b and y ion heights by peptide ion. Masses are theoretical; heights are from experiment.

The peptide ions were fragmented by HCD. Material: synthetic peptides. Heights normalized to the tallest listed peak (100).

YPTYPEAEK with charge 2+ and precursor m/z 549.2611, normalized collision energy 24
* 147.113 [3] (y1+)
* 261.123 [16] (b2+)
* 347.193 [3] (y3+)
* 362.171 [6] (b3+)
* 419.203 [2] (y7++)
* 467.729 [100] (y8++)
* 525.234 [3] (b4+)
* 573.288 [26] (y5+)
* 736.351 [12] (y6+)
* 751.330 [1] (b6+)
* 837.399 [36] (y7+)
* 934.452 [12] (y8+)
* 951.409 [2] (b8+)

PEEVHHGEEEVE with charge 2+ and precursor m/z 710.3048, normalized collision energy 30
* 148.060 [14] (y1+)
* 227.103 [10] (b2+)
* 247.129 [15] (y2+)
* 356.145 [10] (b3+)
* 455.214 [4] (b4+)
* 458.201 [3] (b8++)
* 522.723 [19] (b9++)
* 587.244 [100] (b10++)
* 592.273 [7] (b5+)
* 636.778 [31] (b11++)
* 729.331 [8] (b6+)
* 828.337 [6] (y7+)
* 915.396 [6] (b8+)
* 965.396 [5] (y8+)
* 1044.438 [5] (b9+)
* 1173.481 [24] (b10+)
* 1193.507 [8] (y10+)
* 1272.549 [5] (b11+)

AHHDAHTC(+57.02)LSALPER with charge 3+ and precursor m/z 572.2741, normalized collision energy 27
* 175.119 [7] (y1+)
* 209.103 [52] (b2+)
* 335.146 [7] (b6++)
* 346.162 [3] (b3+)
* 385.670 [6] (b7++)
* 401.214 [13] (y3+)
* 461.189 [9] (b4+)
* 465.685 [12] (b8++)
* 473.245 [2] (y8++)
* 514.298 [9] (y4+)
* 522.227 [11] (b9++)
* 523.769 [6] (y9++)
* 532.226 [2] (b5+)
* 565.743 [6] (b10++)
* 585.336 [13] (y5+)
* 601.262 [5] (b11++)
* 627.817 [13] (y11++)
* 657.804 [3] (b12++)
* 669.285 [5] (b6+)
* 672.367 [31] (y6+)
* 685.330 [11] (y12++)
* 753.860 [100] (y13++)
* 770.333 [2] (b7+)
* 785.452 [17] (y7+)
* 945.482 [11] (y8+)
* 1046.530 [9] (y9+)
* 1183.589 [2] (y10+)
* 1254.626 [3] (y11+)

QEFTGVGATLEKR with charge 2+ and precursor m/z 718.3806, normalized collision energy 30
* 175.119 [16] (y1+)
* 258.108 [34] (b2+)
* 303.214 [25] (y2+)
* 387.727 [3] (y7++)
* 405.177 [17] (b3+)
* 432.257 [6] (y3+)
* 437.261 [2] (y8++)
* 465.772 [7] (y9++)
* 506.225 [3] (b4+)
* 516.296 [11] (y10++)
* 545.341 [7] (y4+)
* 563.246 [3] (b5+)
* 589.830 [18] (y11++)
* 646.388 [15] (y5+)
* 654.351 [5] (y12++)
* 662.314 [4] (b6+)
* 717.425 [15] (y6+)
* 774.447 [100] (y7+)
* 873.515 [19] (y8+)
* 930.537 [51] (y9+)
* 1031.584 [44] (y10+)
* 1178.653 [38] (y11+)
* 1307.695 [4] (y12+)

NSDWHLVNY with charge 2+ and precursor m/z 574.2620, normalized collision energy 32
* 182.081 [100] (y1+)
* 202.082 [40] (b2+)
* 296.124 [62] (y2+)
* 317.109 [13] (b3+)
* 377.169 [6] (b6++)
* 395.193 [7] (y3+)
* 503.188 [10] (b4+)
* 640.247 [84] (b5+)
* 645.336 [16] (y5+)
* 753.331 [95] (b6+)
* 831.415 [11] (y6+)
* 852.400 [63] (b7+)
* 946.442 [12] (y7+)
* 966.443 [24] (b8+)
* 1033.474 [8] (y8+)

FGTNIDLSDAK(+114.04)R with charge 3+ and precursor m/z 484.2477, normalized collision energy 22
* 175.119 [8] (y1+)
* 205.097 [18] (b2+)
* 244.651 [8] (y3++)
* 302.164 [13] (y4++)
* 306.145 [5] (b3+)
* 345.680 [35] (y5++)
* 402.222 [29] (y6++)
* 417.257 [15] (y2+)
* 420.188 [14] (b4+)
* 459.736 [13] (y7++)
* 488.294 [34] (y3+)
* 533.272 [14] (b5+)
* 573.299 [12] (y9++)
* 603.321 [67] (y4+)
* 623.823 [34] (y10++)
* 648.299 [66] (b6+)
* 652.334 [47] (y11++)
* 690.353 [100] (y5+)
* 761.383 [15] (b7+)
* 803.437 [23] (y6+)
* 918.464 [19] (y7+)
* 963.442 [6] (b9+)
* 1031.548 [4] (y8+)

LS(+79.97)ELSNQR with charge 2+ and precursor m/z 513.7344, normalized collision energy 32
* 175.119 [10] (y1+)
* 281.090 [6] (b2+)
* 303.178 [6] (y2+)
* 309.172 [7] (y5++)
* 410.132 [2] (b3+)
* 417.220 [18] (y3+)
* 504.252 [100] (y4+)
* 523.216 [1] (b4+)
* 617.337 [60] (y5+)
* 746.379 [27] (y6+)
* 913.378 [8] (y7+)

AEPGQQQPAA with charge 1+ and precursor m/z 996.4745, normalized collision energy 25
* 161.092 [1] (y2+)
* 258.145 [3] (y3+)
* 386.203 [6] (y4+)
* 483.220 [2] (b5+)
* 514.262 [3] (y5+)
* 611.278 [7] (b6+)
* 739.337 [58] (b7+)
* 796.395 [100] (y8+)
* 907.427 [7] (b9+)